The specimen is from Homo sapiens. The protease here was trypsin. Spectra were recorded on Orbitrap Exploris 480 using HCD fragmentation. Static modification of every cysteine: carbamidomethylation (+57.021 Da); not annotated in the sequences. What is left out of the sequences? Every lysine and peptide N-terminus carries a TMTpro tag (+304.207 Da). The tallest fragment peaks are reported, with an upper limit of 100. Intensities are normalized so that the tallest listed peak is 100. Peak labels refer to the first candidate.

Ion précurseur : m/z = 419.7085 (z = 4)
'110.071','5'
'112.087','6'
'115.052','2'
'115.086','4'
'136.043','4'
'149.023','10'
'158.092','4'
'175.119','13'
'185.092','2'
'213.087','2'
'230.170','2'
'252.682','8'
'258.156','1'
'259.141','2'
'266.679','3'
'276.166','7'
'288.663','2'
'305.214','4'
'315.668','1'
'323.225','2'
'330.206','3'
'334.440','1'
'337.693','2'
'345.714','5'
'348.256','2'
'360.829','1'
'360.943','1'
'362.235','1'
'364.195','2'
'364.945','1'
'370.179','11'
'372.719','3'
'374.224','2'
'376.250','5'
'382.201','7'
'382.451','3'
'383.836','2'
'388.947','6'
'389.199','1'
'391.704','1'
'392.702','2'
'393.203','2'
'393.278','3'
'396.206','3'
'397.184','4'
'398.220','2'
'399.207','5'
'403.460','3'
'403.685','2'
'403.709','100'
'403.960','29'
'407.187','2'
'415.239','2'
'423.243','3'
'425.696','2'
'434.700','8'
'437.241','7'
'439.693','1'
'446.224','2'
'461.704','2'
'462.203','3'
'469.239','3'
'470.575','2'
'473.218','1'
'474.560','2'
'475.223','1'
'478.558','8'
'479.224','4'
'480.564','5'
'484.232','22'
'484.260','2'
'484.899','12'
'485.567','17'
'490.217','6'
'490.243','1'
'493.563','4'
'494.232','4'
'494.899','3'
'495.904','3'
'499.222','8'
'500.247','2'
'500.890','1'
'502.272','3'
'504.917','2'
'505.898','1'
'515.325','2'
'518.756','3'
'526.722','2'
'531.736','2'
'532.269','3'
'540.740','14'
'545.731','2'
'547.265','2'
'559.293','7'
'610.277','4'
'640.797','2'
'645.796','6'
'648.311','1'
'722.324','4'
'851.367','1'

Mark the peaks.
175.12 is y1 +R, 276.17 is y2 +T, 288.66 is y5 2+ +GSR, 370.18 is y6 2+ +M(+31.99), 434.70 is y7 2+ +E, 499.22 is y8 2+ +E, 376.25 is b1 +A, 266.68 is b2 2+ +R, 469.24 is b5 2+ +M(+15.99)EE, 158.09 is y1-NH3, 258.16 is y2-H2O, 259.14 is y2-NH3, 415.24 is y3-NH3, 502.27 is y4-NH3, 559.29 is y5-NH3, 722.32 is y6-NH3, 851.37 is y7-NH3, 425.70 is y7-H2O 2+, 490.22 is y8-H2O 2+, 515.33 is b2-NH3, 396.21 is b4-NH3 2+, 348.26 is a1, 403.71 is precursor-CH4SO 4+, 112.09 is imm(R-NH3), 305.21 is tag ion, 403.96 is precursor-CH4SO 4+ isotope

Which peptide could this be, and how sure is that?
1. ARM(+15.99)EEM(+31.99)GSRTR (confidence 90%)

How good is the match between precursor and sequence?
Computed m/z 419.7098, giving -3.2 ppm error.

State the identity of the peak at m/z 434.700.
m/z 434.700 is assigned as y7 2+, that is, the last 7 residues (EMGSRTR), charge 2+.